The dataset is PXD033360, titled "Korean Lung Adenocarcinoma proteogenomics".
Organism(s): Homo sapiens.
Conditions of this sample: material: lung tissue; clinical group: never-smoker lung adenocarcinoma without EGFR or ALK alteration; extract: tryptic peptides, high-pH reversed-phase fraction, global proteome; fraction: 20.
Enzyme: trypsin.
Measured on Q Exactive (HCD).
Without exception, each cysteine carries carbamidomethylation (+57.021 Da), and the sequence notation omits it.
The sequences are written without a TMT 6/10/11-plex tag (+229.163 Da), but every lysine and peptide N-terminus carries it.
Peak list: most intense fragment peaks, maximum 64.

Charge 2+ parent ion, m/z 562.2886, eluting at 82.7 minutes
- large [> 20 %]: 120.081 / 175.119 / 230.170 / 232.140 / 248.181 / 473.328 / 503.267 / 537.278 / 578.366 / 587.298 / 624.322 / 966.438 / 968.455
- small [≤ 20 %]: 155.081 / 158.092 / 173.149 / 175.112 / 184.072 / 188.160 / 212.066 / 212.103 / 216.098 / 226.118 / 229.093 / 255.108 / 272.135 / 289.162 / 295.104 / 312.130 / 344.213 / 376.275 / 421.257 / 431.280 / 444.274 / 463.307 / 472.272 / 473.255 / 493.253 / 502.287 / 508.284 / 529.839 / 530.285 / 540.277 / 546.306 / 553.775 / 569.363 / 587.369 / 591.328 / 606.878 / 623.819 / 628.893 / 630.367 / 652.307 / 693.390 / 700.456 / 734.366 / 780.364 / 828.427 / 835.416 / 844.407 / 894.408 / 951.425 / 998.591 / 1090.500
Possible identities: {"NQDFTNR": "confident"}
Modifications: only the fixed ones
Formula: C44[13C]4H75N14[15N]O16
Monoisotopic mass: 1122.5621 Da
Explained intensity: 44%
Cleavages seen: 6 of 6
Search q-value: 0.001
Organism: Homo sapiens
Precursor neutral mass: 1122.563 Da
Cleavage: one end was not made by the enzyme
Order taken from the database: none
Marked peaks:
imm. F: 120.081
y1-NH3: 158.092
y1: 175.119
tag ion: 230.170
y2-NH3: 272.135
y2: 289.162
b1: 344.213
a2: 444.274
b2: 472.272
y4: 537.278
precursor-NH3²⁺: 553.775
b3: 587.298
y5: 652.307
b4: 734.366
y6: 780.364
b5: 835.416